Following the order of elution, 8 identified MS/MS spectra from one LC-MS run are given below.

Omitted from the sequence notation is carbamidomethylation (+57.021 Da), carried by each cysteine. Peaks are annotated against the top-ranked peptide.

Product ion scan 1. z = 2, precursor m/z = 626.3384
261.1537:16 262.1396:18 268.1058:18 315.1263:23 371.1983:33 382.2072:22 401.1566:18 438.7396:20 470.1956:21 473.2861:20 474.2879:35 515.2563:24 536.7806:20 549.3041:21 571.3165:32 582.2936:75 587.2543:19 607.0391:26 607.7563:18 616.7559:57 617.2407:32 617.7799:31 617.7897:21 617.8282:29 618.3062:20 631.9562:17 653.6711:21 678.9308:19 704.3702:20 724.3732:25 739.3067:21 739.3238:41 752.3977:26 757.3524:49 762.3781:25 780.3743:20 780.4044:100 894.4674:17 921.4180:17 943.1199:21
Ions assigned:
- 262.1396: y2 +DK
- 371.1983: b3 +RDV
- 582.2936: b5 +PN
- 780.4044: b7 +PT
- 762.3781: b7-H2O
- 617.8282: p-NH3²⁺
Candidate: RDVPNPTPIDK (probable, 90%)
Backbone bonds with an ion: 4 of 10; Observed mass: 1250.662 Da

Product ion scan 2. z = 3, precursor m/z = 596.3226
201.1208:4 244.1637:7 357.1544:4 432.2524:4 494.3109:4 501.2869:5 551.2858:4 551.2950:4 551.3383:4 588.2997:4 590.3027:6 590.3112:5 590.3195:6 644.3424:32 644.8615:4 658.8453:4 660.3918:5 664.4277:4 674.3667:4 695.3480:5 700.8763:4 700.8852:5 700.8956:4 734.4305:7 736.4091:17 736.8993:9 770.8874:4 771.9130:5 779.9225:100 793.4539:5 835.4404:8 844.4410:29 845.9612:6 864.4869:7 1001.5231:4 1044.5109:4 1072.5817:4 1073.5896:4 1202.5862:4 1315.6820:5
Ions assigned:
- 244.1637: y2 +PK
- 494.3109: y4 +HL
- 551.3383: y5 +G
- 793.4539: y7 +EL
- 864.4869: y8 +A
- 501.2869: y9²⁺ +H
- 1072.5817: y10 +A
- 644.3424: y12²⁺ +SQ
- 700.8852: y13²⁺ +L
- 736.4091: y14²⁺ +A
- 779.9225: y15²⁺ +S
- 844.4410: y16²⁺ +E
- 835.4404: y16-H2O²⁺
- 201.1208: a2
- 590.3195: p-H2O³⁺
- 1073.5896: y10 M+1
Candidate: VESALSQAHAELGHLPK (confident, 99%)
Backbone bonds with an ion: 12 of 16; Observed mass: 1785.946 Da

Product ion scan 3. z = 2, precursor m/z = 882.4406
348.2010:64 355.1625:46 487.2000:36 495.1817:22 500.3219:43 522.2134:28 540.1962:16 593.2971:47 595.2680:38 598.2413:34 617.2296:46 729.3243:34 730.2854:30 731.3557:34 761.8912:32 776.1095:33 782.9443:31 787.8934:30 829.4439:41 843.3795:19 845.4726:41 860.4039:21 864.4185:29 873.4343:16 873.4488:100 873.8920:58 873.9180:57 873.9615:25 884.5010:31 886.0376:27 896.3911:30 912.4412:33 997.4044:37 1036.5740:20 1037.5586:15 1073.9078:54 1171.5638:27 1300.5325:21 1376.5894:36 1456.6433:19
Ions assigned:
- 593.2971: y5
- 487.2000: b4
- 729.3243: b6 +EI
- 843.3795: b7 +N
- 1171.5638: b10 +SLK
- 598.2413: b5-H2O
- 873.4343: p-H2O²⁺
- 873.9180: p-NH3²⁺
Candidate: EIEDEINSLKPGYEK (probable, 90%)
Backbone bonds with an ion: 4 of 14; Observed mass: 1762.867 Da

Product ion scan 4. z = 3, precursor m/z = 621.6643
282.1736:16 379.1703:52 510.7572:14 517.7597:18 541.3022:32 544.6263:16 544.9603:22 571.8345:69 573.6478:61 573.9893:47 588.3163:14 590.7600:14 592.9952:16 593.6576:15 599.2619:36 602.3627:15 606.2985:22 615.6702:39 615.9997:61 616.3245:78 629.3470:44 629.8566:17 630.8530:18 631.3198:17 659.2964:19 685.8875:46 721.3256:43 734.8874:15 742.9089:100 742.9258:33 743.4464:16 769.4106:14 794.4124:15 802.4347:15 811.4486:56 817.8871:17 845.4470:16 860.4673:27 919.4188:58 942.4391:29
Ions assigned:
- 602.3627: y6
- 571.8345: y11²⁺
- 629.3470: y12²⁺ +D
- 685.8875: y13²⁺ +L
- 742.9089: y14²⁺ +N
- 811.4486: y15²⁺ +H
- 573.6478: y16³⁺ +P
- 379.1703: b4
- 606.2985: b6 +NL
- 721.3256: b7 +D
- 631.3198: b12²⁺
- 802.4347: y15-H2O²⁺
- 615.6702: p-H2O³⁺
- 615.9997: p-NH3³⁺
Candidate: SGPHNLDVGRLDATLAAR (probable, 90%)
Backbone bonds with an ion: 7 of 17; Observed mass: 1861.971 Da

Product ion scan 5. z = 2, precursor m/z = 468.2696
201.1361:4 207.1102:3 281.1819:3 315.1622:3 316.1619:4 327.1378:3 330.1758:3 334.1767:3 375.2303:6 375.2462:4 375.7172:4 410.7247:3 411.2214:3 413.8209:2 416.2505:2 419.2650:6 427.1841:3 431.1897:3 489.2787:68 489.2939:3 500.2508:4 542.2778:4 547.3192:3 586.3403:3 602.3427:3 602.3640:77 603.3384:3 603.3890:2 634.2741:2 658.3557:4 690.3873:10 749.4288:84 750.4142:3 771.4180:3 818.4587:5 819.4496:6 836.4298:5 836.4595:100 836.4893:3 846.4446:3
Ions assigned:
- 375.2303: y3 +LSR
- 489.2787: y4 +N
- 602.3640: y5 +L
- 749.4288: y6 +F
- 836.4595: y7 +S
- 334.1767: b3 +VSF
- 818.4587: y7-H2O
- 819.4496: y7-NH3
- 316.1619: b3-H2O
Candidate: VSFLNLSR (confident, 99%)
Backbone bonds with an ion: 5 of 7; Observed mass: 934.525 Da

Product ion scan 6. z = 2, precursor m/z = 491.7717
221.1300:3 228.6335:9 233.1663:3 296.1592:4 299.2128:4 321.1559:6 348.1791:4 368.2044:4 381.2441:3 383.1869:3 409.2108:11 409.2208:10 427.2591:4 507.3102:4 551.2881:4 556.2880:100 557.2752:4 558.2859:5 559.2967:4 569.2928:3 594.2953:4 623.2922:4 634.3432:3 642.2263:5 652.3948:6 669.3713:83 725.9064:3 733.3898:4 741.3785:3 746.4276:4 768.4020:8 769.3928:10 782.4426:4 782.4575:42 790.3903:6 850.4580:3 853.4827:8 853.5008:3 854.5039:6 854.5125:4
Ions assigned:
- 409.2208: y3 +AYR
- 556.2880: y4 +F
- 669.3713: y5 +I
- 782.4575: y6 +L
- 853.5008: y7 +A
- 427.2591: b4
- 321.1559: y2-NH3
- 296.1592: b3-H2O
Candidate: EALIFAYR (confident, 99%)
Backbone bonds with an ion: 5 of 7; Observed mass: 981.529 Da

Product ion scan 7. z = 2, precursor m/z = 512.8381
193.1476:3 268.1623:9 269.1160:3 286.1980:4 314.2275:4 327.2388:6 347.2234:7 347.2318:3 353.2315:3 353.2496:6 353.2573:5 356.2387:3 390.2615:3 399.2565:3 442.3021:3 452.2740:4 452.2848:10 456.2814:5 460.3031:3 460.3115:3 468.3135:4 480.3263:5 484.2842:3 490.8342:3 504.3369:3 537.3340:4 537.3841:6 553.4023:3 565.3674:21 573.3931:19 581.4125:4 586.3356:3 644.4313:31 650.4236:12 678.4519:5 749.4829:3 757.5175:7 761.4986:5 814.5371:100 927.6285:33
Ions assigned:
- 347.2318: y3 +TVK
- 460.3115: y4 +I
- 573.3931: y5 +L
- 644.4313: y6 +A
- 757.5175: y7 +L
- 814.5371: y8 +G
- 927.6285: y9 +L
- 268.1623: b3 +PLG
- 452.2848: b5 +LA
- 565.3674: b6 +L
- 678.4519: b7 +I
- 442.3021: y4-H2O
- 399.2565: y8-NH3²⁺
Candidate: PLGLALITVK (confident, 99%)
Backbone bonds with an ion: 7 of 9; Observed mass: 1023.662 Da

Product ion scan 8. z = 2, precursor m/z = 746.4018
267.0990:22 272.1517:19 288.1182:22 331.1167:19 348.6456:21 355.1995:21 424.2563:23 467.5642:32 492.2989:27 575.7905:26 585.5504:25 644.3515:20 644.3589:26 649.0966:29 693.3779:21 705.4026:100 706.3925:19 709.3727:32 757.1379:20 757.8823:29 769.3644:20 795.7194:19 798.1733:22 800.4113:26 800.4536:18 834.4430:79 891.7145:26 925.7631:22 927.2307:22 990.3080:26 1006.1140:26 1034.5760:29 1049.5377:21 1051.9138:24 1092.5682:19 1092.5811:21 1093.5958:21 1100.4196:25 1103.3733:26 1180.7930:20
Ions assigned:
- 492.2989: y4
- 705.4026: y7 +AAA
- 834.4430: y8 +E
- 288.1182: b3 +ADT
- 644.3589: y13-H2O²⁺
- 769.3644: b8-H2O
Candidate: ADTLGSLEAAAGLFR (probable, 90%)
Backbone bonds with an ion: 4 of 14; Observed mass: 1490.789 Da

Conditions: Source organism: Candidatus Lokiarchaeum ossiferum. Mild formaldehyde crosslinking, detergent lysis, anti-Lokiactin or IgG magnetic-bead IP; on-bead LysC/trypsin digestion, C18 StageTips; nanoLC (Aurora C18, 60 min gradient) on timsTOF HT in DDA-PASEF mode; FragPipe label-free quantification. Sample details: material: formaldehyde-crosslinked cell lysate; treatment: anti-Lokiactin antibody pull-down; extract: immunoprecipitation, on-bead digest. Enzymatic digestion was performed using trypsin. Analysis was carried out on timsTOF HT.